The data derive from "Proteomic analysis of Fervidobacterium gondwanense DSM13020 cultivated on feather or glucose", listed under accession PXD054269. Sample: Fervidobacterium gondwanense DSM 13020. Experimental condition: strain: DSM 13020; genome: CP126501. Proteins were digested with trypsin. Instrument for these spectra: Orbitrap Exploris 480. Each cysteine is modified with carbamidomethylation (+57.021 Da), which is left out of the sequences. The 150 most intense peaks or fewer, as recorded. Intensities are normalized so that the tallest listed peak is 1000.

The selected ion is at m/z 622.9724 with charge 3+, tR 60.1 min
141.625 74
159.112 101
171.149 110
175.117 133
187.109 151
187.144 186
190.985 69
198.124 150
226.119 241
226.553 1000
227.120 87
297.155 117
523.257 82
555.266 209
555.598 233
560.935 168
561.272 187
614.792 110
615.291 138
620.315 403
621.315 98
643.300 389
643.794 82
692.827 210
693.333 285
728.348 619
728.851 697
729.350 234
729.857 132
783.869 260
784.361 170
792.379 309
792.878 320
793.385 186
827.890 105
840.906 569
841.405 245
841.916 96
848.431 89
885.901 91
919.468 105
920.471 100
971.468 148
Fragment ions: a2 (159.112) | y1 (175.117) | b2 (187.109) | internal PQA (297.155) | y14(3+) (560.935) | y14(3+)+i (561.272) | y10(2+) (643.300) | y11(2+) (692.827) | y11(2+)+i (693.333) | y12(2+) (728.348) | y12(2+)+i (728.851) | y12(2+)+2i (729.350) | y12(2+)+3i (729.857) | y13-17(2+) (783.869) | y13(2+) (792.379) | y13(2+)+i (792.878) | y13(2+)+2i (793.385) | y14(2+) (840.906) | y14(2+)+i (841.405)
Assignment: VSPQAVTTYMEEEARR [90%]
Mods: none
Chemical formula: C78H127N23O28S
Theoretical neutral mass: 1865.8942 Da
Error: +0.6 ppm
Explained intensity: 56%
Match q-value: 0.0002
Observed mass: 1865.895 Da
Order not fixed by the main ion series: V1-S2, T7-R15